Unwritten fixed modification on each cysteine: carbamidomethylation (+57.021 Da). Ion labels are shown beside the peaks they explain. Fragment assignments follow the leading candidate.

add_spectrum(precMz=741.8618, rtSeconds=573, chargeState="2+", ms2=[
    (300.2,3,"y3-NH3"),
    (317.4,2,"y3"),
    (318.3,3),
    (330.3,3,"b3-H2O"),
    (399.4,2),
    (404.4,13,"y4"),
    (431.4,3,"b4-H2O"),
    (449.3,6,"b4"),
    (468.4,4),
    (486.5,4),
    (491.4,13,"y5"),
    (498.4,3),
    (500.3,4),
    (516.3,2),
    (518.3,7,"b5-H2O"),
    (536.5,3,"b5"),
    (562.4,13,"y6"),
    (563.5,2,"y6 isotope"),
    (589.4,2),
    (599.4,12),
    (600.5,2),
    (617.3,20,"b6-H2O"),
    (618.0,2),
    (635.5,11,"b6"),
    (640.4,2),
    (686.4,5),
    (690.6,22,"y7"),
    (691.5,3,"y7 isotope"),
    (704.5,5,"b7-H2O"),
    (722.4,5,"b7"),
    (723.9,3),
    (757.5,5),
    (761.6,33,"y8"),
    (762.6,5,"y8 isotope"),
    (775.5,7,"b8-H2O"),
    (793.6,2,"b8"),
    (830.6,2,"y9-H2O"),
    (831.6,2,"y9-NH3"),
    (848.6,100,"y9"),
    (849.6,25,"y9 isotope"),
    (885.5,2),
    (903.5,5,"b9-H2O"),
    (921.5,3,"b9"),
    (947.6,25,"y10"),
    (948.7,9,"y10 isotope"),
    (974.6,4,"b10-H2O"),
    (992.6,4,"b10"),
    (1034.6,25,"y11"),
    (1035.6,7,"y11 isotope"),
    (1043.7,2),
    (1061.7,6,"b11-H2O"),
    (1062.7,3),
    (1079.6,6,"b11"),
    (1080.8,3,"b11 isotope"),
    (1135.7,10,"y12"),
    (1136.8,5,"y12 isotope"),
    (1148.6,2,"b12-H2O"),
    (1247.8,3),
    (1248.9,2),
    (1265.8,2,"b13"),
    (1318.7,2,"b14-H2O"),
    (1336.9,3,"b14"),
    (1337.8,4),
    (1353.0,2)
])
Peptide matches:
  MSETSVSAQASSVAK (99%)
Modified residues: none | Molecular formula: C59H103N17O25S | Cleavages seen: 12 of 14 | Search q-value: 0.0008 | Protein: Piwi-like protein Ago3 (AGO3, A9ZSZ2) | Position in protein: 139-153 | Organism: Bombyx mori | Residues the ladder does not order: M1-E3

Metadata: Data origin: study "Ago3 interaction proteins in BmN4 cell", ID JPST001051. The sample is from Bombyx mori. Sample details: strain: BmN4; material: cell lysate; extract: anti-Ago3 immunoprecipitate. Enzyme: trypsin. Instrument used: LTQ Orbitrap Velos. Fragmentation used: CID. Fragments were measured at unit resolution, so match them within 0.5 m/z.